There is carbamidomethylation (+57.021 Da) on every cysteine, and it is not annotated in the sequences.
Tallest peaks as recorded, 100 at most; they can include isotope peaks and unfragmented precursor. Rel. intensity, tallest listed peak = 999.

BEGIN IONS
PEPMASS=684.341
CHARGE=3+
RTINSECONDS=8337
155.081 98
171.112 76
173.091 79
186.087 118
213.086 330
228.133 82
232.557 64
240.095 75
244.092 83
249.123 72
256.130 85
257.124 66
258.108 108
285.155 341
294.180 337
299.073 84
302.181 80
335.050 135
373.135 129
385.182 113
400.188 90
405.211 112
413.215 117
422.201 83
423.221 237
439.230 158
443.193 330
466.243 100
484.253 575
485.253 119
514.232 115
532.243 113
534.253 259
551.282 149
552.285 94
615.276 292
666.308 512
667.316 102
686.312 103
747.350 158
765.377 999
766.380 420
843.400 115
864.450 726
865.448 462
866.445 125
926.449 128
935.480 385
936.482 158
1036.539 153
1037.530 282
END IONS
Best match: VGQQAPDFTATAVVDQEFK (99%)
PTMs: none; Elemental formula: C91H139N23O31; Explained intensity: 78%; Bonds covered: 12 of 18; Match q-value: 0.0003; Neutral mass: 2050.001 Da
Peak annotations:
- 765.377: y6
- 864.450: y7
- 484.253: b5
- 666.308: y5
- 865.448: y7 isotope
- 766.380: y6 isotope
- 935.480: y8
- 285.155: b3
- 294.180: y2
- 213.086: int(PD)
- 534.253: y4-NH3
- 423.221: y3
- 936.482: y8 isotope
- 1036.539: y9
- 551.282: y4
- 373.135: int(DQE)
- 866.445: y7 2nd isotope
- 485.253: b5 isotope
- 186.087: int(GQ)
- 413.215: b4
- 843.400: b8
- 385.182: int(GQQA)
- 532.243: int(PDFTA)
- 405.211: y3-H2O
- 258.108: int(QE)
- 667.316: y5 isotope
- 466.243: b5-H2O
- 155.081: int(TA-H2O)
- 552.285: y4 isotope
- 244.092: int(DQ)
- 173.091: int(TA)
- 171.112: int(AV)
- 240.095: int(QE-H2O)
- 249.123: int(FT)
- 257.124: int(QQ)

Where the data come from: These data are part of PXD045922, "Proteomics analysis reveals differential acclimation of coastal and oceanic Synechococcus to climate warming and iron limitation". Sample details: organism: Synechococcus sp; material: cells; medium: Aquil synthetic seawater. Proteolysis: trypsin. Data acquired on Q Exactive.